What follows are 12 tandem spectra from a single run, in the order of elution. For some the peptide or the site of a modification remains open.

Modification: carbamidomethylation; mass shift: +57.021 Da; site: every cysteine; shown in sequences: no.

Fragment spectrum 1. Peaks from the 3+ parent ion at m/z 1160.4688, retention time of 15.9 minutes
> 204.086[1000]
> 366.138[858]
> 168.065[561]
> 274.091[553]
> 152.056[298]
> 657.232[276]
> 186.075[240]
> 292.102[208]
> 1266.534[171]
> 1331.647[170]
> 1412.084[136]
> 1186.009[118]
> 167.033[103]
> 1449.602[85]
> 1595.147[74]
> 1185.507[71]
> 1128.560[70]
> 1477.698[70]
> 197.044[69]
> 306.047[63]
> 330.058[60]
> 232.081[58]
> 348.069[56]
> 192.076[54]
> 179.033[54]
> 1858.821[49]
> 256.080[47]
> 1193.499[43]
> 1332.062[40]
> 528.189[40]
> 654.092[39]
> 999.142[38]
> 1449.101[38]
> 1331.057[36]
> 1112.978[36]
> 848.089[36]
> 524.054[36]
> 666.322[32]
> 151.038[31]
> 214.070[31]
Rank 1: unidentified

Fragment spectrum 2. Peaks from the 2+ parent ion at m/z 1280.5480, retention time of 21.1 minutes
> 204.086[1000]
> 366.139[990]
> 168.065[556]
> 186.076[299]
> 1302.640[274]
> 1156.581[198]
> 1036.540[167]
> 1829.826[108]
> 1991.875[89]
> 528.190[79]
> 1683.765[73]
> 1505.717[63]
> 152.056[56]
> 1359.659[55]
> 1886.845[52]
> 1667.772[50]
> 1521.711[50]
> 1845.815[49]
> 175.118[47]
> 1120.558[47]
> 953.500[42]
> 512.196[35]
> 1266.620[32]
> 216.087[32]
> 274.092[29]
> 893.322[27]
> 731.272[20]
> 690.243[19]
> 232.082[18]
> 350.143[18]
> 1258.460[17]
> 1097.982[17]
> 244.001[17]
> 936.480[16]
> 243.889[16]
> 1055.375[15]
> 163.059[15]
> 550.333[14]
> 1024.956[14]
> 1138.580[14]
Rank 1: NTTSYVLR with an N-glycan of about 1607 Da, composition not settled
Est. probability: 90%
Fragment annotation: {"204.086": "ox HexNAc", "366.139": "ox HexHexNAc", "168.065": "ox HexNAc-2H2O", "186.076": "ox HexNAc-H2O", "1302.640": "Y1+Fuc+", "1156.581": "Y1+", "528.190": "ox Hex2HexNAc", "1683.765": "Y4+", "1505.717": "Y2+Fuc+", "1359.659": "Y2+", "1521.711": "Y3+", "1845.815": "Y5+", "175.118": "y(1)+", "953.500": "Y0+", "512.196": "ox HexHexNAcFuc", "550.333": "y(4)+"}

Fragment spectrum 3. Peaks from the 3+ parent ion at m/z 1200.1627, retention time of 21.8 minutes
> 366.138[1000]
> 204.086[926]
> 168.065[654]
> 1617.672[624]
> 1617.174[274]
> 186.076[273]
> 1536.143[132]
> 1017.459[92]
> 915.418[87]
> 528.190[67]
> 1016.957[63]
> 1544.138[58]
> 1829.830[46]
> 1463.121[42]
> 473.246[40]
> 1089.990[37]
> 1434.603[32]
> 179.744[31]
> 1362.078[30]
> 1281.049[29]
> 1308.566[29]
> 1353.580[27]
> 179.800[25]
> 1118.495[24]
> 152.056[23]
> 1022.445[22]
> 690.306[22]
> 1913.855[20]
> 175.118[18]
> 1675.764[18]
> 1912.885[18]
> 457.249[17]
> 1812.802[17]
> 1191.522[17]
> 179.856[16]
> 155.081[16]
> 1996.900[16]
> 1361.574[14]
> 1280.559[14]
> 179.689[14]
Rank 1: no peptide assigned

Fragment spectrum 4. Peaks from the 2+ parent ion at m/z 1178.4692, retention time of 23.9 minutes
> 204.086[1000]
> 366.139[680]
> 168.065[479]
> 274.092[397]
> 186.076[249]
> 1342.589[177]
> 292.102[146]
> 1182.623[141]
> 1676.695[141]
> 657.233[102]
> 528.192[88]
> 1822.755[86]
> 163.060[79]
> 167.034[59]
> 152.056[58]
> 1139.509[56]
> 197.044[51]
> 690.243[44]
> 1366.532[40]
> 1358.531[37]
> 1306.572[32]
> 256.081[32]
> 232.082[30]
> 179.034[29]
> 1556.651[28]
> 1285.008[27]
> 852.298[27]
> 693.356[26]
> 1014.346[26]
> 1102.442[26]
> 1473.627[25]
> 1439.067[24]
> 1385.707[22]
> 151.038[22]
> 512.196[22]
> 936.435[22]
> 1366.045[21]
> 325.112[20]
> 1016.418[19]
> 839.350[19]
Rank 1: unidentified

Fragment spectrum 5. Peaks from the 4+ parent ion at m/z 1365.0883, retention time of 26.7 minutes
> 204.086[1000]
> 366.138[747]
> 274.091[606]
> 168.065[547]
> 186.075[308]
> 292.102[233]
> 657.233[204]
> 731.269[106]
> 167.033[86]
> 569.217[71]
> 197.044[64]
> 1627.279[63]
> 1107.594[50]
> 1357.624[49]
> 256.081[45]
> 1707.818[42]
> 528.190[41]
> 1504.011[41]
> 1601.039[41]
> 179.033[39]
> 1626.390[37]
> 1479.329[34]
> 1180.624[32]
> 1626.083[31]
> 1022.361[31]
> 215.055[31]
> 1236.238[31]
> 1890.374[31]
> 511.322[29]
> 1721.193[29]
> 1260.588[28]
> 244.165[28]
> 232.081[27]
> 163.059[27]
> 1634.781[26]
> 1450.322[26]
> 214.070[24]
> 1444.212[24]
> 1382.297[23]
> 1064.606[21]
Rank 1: not identified

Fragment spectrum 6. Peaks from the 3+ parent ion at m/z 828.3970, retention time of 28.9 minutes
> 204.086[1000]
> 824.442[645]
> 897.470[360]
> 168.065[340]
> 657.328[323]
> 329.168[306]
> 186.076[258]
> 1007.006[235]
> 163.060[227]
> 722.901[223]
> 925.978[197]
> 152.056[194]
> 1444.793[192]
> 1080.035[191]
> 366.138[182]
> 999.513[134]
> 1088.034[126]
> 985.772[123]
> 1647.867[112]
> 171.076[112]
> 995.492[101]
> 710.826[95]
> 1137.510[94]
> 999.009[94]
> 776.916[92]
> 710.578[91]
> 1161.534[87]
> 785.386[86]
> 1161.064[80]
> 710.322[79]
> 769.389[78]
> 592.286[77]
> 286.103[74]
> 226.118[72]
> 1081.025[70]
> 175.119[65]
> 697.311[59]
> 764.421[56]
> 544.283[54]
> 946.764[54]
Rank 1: unassigned

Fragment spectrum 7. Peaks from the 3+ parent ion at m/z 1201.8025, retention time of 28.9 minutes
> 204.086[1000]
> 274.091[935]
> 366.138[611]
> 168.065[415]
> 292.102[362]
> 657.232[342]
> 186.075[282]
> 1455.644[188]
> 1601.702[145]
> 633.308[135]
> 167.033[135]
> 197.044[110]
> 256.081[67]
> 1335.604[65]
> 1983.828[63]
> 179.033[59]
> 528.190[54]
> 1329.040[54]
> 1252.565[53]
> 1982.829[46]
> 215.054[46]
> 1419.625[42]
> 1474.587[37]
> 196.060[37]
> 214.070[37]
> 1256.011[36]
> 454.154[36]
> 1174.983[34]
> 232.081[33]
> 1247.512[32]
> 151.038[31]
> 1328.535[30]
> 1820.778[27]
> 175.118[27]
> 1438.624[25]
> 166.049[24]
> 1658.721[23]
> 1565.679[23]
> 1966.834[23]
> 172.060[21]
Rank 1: N[Glycan:HexNAc4Hex5Fuc1NeuAc2]FTAADWGQSR
Est. probability: 90%
Fragment annotation: {"204.086": "ox HexNAc", "274.091": "ox NeuAc-H2O", "366.138": "ox HexHexNAc", "168.065": "ox HexNAc-2H2O", "292.102": "ox NeuAc", "657.232": "ox HexHexNAcNeuAc", "186.075": "ox HexNAc-H2O", "1455.644": "Y1+", "1601.702": "Y1+Fuc+", "633.308": "y(5)+", "1983.828": "Y4+ M+1", "528.190": "ox Hex2HexNAc", "1252.565": "Y0+", "1982.829": "Y4+", "1820.778": "Y3+", "175.118": "y(1)+", "1658.721": "Y2+"}

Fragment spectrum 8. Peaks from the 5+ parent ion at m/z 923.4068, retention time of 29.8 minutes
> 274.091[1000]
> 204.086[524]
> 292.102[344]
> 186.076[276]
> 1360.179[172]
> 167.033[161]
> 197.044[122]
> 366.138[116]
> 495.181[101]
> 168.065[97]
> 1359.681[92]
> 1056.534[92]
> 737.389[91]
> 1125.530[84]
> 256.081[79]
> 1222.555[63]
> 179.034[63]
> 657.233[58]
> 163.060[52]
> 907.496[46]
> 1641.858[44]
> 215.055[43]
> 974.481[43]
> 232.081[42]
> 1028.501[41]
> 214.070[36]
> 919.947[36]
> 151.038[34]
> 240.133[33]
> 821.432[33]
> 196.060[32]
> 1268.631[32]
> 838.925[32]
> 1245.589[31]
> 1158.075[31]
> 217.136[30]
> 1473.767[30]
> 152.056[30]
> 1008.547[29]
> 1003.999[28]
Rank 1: no confident match

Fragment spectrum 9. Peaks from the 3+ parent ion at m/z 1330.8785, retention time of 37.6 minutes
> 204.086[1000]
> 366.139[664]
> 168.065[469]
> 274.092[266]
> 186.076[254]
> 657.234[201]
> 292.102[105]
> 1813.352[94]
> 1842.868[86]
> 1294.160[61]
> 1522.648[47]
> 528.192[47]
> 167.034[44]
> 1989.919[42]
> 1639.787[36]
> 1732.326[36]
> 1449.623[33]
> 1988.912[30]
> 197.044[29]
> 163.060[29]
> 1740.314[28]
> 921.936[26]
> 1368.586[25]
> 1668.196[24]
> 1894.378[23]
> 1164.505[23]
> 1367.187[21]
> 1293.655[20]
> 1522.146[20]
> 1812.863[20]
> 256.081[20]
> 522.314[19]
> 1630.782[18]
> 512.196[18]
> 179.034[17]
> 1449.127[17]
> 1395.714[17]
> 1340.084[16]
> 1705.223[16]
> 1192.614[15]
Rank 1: unidentified

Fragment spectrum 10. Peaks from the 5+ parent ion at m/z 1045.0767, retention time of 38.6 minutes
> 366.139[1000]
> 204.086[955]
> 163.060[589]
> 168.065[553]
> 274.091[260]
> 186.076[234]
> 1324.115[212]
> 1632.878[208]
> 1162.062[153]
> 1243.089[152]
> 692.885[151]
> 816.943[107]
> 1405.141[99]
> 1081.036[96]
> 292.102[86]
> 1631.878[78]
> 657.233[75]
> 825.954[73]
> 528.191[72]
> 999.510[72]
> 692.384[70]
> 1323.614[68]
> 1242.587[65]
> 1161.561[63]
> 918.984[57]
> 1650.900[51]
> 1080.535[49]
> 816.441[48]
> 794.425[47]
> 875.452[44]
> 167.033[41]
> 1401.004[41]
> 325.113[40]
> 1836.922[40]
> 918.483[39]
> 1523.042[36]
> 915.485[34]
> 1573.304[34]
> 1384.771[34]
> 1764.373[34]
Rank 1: not identified

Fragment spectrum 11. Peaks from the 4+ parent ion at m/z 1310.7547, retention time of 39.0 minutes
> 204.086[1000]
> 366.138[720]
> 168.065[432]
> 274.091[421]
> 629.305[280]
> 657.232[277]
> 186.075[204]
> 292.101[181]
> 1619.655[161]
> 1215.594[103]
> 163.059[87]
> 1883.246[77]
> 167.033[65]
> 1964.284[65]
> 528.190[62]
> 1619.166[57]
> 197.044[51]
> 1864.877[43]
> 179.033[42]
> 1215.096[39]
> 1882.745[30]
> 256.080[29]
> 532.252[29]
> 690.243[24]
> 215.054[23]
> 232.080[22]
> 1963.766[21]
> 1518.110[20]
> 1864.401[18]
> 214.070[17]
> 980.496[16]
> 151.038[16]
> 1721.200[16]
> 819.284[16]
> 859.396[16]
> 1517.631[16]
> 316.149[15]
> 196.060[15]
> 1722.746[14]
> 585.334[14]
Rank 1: not identified

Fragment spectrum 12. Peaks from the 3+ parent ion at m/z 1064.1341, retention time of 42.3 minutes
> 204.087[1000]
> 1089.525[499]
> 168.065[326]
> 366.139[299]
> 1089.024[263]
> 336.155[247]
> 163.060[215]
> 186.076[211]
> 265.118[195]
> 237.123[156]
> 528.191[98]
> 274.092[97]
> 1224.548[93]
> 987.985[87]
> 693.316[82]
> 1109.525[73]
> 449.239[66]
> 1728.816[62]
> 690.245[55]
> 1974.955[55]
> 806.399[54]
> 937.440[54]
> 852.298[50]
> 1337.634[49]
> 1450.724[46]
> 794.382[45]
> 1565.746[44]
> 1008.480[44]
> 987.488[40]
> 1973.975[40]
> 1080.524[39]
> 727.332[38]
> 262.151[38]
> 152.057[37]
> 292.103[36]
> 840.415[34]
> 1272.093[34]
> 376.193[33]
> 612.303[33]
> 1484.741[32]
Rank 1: TYAIYDLLDTAMINNSR carrying about 1216 Da of N-glycan of unsettled composition
Est. probability: 90%
Fragment annotation: {"204.087": "ox HexNAc", "1089.525": "Y1++ M+1", "168.065": "ox HexNAc-2H2O", "366.139": "ox HexHexNAc", "1089.024": "Y1++", "336.155": "b(3)+", "186.076": "ox HexNAc-H2O", "265.118": "b(2)+", "237.123": "a(2)+", "528.191": "ox Hex2HexNAc", "987.985": "Y0++ M+1", "449.239": "b(4)+", "987.488": "Y0++", "1973.975": "Y0+", "727.332": "b(6)+", "262.151": "y(2)+", "840.415": "b(7)+", "376.193": "y(3)+", "612.303": "b(5)+", "1484.741": "b(13)+"}

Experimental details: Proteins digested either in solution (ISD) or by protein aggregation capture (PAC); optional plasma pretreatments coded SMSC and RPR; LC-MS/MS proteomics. Proteins were cut into peptides with trypsin. Precursors were fragmented using HCD.